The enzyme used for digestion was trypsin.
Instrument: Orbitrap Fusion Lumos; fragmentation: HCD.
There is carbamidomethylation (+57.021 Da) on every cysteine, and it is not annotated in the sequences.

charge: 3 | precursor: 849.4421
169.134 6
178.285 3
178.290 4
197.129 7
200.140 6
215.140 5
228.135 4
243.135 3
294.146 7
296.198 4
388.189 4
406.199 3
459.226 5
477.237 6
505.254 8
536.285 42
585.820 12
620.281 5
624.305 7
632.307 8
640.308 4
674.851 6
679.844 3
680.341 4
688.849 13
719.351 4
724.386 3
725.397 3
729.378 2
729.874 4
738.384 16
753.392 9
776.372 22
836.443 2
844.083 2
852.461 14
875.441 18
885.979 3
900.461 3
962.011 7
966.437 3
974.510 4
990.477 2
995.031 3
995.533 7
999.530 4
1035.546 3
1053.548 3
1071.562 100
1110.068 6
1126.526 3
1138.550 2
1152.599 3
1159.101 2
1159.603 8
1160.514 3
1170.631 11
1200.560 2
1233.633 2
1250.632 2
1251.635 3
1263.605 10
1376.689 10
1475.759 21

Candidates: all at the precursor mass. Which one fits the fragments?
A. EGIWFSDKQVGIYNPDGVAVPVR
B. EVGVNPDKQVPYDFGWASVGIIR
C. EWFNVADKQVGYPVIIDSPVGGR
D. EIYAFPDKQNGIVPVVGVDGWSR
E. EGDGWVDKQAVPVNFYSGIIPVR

D, that is, EIYAFPDKQNGIVPVVGVDGWSR.

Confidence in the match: 0.99
Marked peaks: 169.134 = VP-CO internal, 197.129 = VP internal, 215.140 = a2+, 243.135 = b2+, 296.198 = VPV internal, 388.189 = b3-H2O+, 406.199 = b3+, 459.226 = b4-H2O+, 477.237 = b4+, 505.254 = y4+, 536.285 = y10++, 585.820 = y11++, 620.281 = y5+, 624.305 = b5+, 632.307 = b11++, 640.308 = PDKQNG internal, 679.844 = b12-H2O++, 680.341 = b12-NH3++, 688.849 = b12++, 719.351 = y6+, 729.378 = b13-H2O++, 729.874 = b13-NH3++, 738.384 = b13++, 776.372 = y7+, 836.443 = b15++, 875.441 = y8+, 885.979 = b16++, 962.011 = y18++, 974.510 = y9+, 1035.546 = y19++, 1053.548 = y10-H2O+, 1071.562 = y10+, 1152.599 = y21++, 1170.631 = y11+, 1263.605 = b11+, 1376.689 = b12+, 1475.759 = b13+